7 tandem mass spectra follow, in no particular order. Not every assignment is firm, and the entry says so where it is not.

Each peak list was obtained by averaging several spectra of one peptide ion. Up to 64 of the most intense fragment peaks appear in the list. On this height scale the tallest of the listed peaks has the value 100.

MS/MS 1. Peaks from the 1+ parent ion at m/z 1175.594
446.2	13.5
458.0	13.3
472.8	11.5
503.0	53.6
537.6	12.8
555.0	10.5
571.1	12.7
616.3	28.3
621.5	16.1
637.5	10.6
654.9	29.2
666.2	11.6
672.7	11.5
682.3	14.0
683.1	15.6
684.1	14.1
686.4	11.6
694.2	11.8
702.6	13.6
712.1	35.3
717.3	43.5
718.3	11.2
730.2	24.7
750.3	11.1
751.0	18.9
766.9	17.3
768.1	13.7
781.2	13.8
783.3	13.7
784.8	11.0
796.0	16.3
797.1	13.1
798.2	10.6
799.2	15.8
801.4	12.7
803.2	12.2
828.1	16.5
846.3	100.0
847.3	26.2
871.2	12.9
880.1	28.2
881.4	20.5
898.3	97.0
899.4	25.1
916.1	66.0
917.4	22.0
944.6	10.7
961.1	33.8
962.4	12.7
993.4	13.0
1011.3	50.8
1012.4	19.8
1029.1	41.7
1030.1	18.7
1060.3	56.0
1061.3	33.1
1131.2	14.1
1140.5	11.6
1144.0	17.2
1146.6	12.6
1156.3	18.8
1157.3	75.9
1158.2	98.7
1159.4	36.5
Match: DVDETIGWIK (very high)
Formula: C53H82N12O18 | Intensity explained: 51%
Peaks accounted for:
| m/z | ion |
|---|---|
| 503.0 | y4 |
| 717.3 | y6 |
| 846.3 | y7 |
| 961.1 | y8 |
| 1060.3 | y9 |
| 730.2 | b7 |
| 916.1 | b8 |
| 1029.1 | b9 |
| 712.1 | b7-H2O |
| 898.3 | b8-H2O |
| 1011.3 | b9-H2O |
| 1157.3 | p-H2O |
| 718.3 | y6 M+1 |
| 847.3 | y7 M+1 |
| 899.4 | b8-H2O M+1 |
| 1012.4 | b9-H2O M+1 |
| 1030.1 | b9 M+1 |
| 1061.3 | y9 M+1 |

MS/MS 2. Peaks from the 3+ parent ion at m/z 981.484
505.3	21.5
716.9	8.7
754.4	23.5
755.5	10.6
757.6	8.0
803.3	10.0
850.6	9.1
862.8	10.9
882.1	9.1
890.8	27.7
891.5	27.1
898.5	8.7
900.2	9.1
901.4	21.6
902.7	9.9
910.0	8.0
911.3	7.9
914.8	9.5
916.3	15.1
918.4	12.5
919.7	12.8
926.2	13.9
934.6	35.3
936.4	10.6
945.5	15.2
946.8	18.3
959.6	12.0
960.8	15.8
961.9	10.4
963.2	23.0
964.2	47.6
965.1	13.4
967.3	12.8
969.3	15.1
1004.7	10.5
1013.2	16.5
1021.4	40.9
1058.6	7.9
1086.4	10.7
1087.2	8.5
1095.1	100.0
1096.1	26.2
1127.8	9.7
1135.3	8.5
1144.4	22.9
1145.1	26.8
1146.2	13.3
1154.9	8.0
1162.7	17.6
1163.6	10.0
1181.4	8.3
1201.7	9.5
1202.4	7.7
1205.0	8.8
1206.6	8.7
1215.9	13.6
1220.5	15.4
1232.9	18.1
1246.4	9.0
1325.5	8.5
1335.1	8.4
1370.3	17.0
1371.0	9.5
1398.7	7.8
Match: ALQSLAAVFSSSGYQGETDLNNAITEAGK (high)
Formula: C126H200N34O47 | Intensity explained: 37%
Peaks accounted for:
| m/z | ion |
|---|---|
| 505.3 | y5 |
| 803.3 | y8 |
| 1246.4 | y12 |
| 716.9 | y14 2+ |
| 934.6 | y18 2+ |
| 1021.4 | y20 2+ |
| 1095.1 | y21 2+ |
| 1215.9 | y24 2+ |
| 754.4 | b8 |
| 901.4 | b9 |
| 1162.7 | b12 |
| 1127.8 | b22 2+ |
| 1370.3 | b27 2+ |
| 1398.7 | b28 2+ |
| 1058.6 | b11-NH3 |
| 1202.4 | b13-NH3 |
| 755.5 | b8 M+1 |
| 1163.6 | b12 M+1 |

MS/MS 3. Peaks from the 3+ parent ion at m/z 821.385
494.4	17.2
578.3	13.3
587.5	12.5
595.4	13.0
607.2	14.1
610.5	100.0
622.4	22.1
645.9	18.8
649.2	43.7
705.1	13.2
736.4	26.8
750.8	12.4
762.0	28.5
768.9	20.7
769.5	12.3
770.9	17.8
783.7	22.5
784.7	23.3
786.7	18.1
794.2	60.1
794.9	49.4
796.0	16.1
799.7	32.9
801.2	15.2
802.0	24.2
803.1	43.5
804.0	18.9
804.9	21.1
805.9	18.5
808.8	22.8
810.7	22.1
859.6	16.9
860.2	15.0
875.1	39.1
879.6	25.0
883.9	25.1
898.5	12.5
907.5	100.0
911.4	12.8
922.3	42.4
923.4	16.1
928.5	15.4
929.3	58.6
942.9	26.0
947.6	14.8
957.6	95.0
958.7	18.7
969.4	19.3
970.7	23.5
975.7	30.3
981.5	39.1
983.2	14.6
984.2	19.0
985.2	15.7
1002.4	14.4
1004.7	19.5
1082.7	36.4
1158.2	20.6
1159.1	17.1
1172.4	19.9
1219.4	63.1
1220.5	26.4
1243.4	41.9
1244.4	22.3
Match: AFDDEAPEPEAAPSLWEIEFAK (high)
Formula: C113H160N24O38 | Intensity explained: 40%
Peaks accounted for:
| m/z | ion |
|---|---|
| 607.2 | y5 |
| 736.4 | y6 |
| 922.3 | y7 |
| 1219.4 | y10 |
| 610.5 | y10 2+ |
| 645.9 | y11 2+ |
| 794.2 | y14 2+ |
| 907.5 | y16 2+ |
| 942.9 | y17 2+ |
| 649.2 | b6 |
| 875.1 | b8 |
| 1172.4 | b11 |
| 1243.4 | b12 |
| 622.4 | b12 2+ |
| 770.9 | b15 2+ |
| 928.5 | b17 2+ |
| 923.4 | y7 M+1 |
| 1220.5 | y10 M+1 |
| 1244.4 | b12 M+1 |

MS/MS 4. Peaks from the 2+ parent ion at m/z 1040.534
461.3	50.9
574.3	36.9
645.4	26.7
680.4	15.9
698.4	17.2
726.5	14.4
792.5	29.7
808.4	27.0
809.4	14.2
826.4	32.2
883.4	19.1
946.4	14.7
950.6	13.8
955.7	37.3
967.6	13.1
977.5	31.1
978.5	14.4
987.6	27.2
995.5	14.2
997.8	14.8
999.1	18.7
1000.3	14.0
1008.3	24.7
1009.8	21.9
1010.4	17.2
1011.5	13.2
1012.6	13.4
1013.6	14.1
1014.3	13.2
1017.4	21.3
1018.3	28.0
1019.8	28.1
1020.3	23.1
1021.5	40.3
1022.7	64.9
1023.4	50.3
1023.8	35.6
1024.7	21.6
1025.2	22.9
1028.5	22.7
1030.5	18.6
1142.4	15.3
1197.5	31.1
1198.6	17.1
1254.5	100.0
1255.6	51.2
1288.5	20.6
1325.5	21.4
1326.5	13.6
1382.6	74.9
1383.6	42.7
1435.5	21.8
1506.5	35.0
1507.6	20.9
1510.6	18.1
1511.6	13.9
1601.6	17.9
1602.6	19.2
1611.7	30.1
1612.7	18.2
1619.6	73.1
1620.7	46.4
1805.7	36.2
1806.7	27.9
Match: AVQGLTQGAGYGGQFALWQK (very high)
Formula: C95H142N26O27 | Intensity explained: 65%
Peaks accounted for:
| m/z | ion |
|---|---|
| 461.3 | y3 |
| 574.3 | y4 |
| 645.4 | y5 |
| 792.5 | y6 |
| 977.5 | y8 |
| 1197.5 | y10 |
| 1254.5 | y11 |
| 1325.5 | y12 |
| 1382.6 | y13 |
| 1510.6 | y14 |
| 1611.7 | y15 |
| 955.7 | y18 2+ |
| 698.4 | b7 |
| 826.4 | b9 |
| 883.4 | b10 |
| 1288.5 | b14 |
| 1435.5 | b15 |
| 1506.5 | b16 |
| 1619.6 | b17 |
| 1805.7 | b18 |
| 1017.4 | y9-NH3 |
| 680.4 | b7-H2O |
| 808.4 | b9-H2O |
| 1028.5 | b11-H2O |
| 1142.4 | b13-H2O |
| 1601.6 | b17-H2O |
| 1602.6 | b17-NH3 |
| 978.5 | y8 M+1 |
| 1198.6 | y10 M+1 |
| 1255.6 | y11 M+1 |
| 1326.5 | y12 M+1 |
| 1383.6 | y13 M+1 |
| 1507.6 | b16 M+1 |
| 1511.6 | y14 M+1 |
| 1612.7 | y15 M+1 |
| 1620.7 | b17 M+1 |
| 1806.7 | b18 M+1 |

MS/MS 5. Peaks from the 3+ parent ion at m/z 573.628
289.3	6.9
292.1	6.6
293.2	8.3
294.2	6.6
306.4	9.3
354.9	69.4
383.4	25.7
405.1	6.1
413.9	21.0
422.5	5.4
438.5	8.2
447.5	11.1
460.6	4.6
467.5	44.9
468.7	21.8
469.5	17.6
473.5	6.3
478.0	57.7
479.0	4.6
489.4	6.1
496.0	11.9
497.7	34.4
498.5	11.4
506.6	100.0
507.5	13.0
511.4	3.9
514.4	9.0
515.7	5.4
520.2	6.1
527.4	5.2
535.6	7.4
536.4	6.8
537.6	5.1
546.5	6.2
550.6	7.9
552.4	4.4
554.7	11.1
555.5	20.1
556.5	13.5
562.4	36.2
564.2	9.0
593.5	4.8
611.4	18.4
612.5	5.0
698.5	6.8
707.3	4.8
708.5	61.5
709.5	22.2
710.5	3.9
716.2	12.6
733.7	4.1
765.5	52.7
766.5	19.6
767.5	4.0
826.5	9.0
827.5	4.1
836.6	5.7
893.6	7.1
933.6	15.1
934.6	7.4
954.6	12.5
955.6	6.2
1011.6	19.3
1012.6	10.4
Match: E[-18.0106]EGLPSLGDVQHSIQK (moderate)
Peaks accounted for:
| m/z | ion |
|---|---|
| 954.6 | y8 |
| 478.0 | y8 2+ |
| 1011.6 | y9 |
| 506.6 | y9 2+ |
| 708.5 | b7 |
| 354.9 | b7 2+ |
| 765.5 | b8 |
| 383.4 | b8 2+ |
| 709.5 | b7 M+1 |
| 766.5 | b8 M+1 |
| 955.6 | y8 M+1 |
| 1012.6 | y9 M+1 |

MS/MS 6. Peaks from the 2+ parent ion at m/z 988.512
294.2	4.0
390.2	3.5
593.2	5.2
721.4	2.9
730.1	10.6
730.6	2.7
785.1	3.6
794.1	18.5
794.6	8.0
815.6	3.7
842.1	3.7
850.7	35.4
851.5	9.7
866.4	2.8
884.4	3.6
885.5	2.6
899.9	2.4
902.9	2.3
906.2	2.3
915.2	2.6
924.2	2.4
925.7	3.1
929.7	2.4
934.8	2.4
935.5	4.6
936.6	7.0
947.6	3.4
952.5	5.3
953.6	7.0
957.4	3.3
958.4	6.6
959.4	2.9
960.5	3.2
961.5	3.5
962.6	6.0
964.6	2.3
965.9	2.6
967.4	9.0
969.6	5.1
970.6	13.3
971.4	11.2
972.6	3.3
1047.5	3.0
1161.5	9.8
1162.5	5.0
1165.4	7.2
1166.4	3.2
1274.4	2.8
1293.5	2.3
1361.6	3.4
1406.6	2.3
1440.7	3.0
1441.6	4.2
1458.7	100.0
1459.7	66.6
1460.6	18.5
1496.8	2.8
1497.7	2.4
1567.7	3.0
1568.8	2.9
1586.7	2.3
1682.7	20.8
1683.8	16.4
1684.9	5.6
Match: FEIKPSINYYQLADFK (very high)
Formula: C95H138N20O26 | Intensity explained: 63%
Peaks accounted for:
| m/z | ion |
|---|---|
| 294.2 | y2 |
| 593.2 | y5 |
| 721.4 | y6 |
| 884.4 | y7 |
| 1047.5 | y8 |
| 1161.5 | y9 |
| 1361.6 | y11 |
| 1458.7 | y12 |
| 730.1 | y12 2+ |
| 1586.7 | y13 |
| 794.1 | y13 2+ |
| 850.7 | y14 2+ |
| 390.2 | b3 |
| 1496.8 | b12 |
| 1567.7 | b13 |
| 1682.7 | b14 |
| 866.4 | y7-H2O |
| 1440.7 | y12-H2O |
| 1441.6 | y12-NH3 |
| 885.5 | y7 M+1 |
| 1162.5 | y9 M+1 |
| 1459.7 | y12 M+1 |
| 1497.7 | b12 M+1 |
| 1683.8 | b14 M+1 |

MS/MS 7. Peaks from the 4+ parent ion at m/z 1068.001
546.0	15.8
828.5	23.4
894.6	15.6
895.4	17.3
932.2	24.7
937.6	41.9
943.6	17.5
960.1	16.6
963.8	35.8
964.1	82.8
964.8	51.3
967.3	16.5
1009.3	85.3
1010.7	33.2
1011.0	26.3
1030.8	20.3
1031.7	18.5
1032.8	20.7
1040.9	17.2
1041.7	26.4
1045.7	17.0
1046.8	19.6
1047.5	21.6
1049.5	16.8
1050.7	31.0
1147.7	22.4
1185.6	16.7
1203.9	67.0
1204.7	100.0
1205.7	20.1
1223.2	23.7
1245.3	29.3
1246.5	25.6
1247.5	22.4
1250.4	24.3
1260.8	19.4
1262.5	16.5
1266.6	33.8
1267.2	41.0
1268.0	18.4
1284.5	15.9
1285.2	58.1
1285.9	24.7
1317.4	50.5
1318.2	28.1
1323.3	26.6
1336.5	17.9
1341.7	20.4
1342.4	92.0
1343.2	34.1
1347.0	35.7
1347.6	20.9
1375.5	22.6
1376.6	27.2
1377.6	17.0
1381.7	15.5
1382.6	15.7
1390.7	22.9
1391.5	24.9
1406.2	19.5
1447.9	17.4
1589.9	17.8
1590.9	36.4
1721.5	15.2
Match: AC[+57.0215]ADGGANHLYDLTEGERESFLPEFINGDFDSIRPEVK (very high)
Formula: C186H278N50O64S | Intensity explained: 38%
Peaks accounted for:
| m/z | ion |
|---|---|
| 828.5 | y7 |
| 943.6 | y8 |
| 546.0 | y9 2+ |
| 1262.5 | y11 |
| 1376.6 | y12 |
| 932.2 | y16 2+ |
| 894.6 | y23 3+ |
| 937.6 | y24 3+ |
| 1009.3 | y26 3+ |
| 1047.5 | y27 3+ |
| 1223.2 | y31 3+ |
| 1323.3 | y35 3+ |
| 1347.0 | y36 3+ |
| 967.3 | b10 |
| 1245.3 | b12 |
| 1030.8 | b19 2+ |
| 1147.7 | b21 2+ |
| 1203.9 | b22 2+ |
| 1317.4 | b24 2+ |
| 1390.7 | b25 2+ |
| 1721.5 | b31 2+ |
| 1266.6 | b34 3+ |
| 1381.7 | b25-H2O 2+ |
| 1246.5 | b12 M+1 |
| 1377.6 | y12 M+1 |

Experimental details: Species of origin: Rattus norvegicus. The spectra were recorded with CID fragmentation. Fragment masses are of low resolution, good to about 0.5 m/z.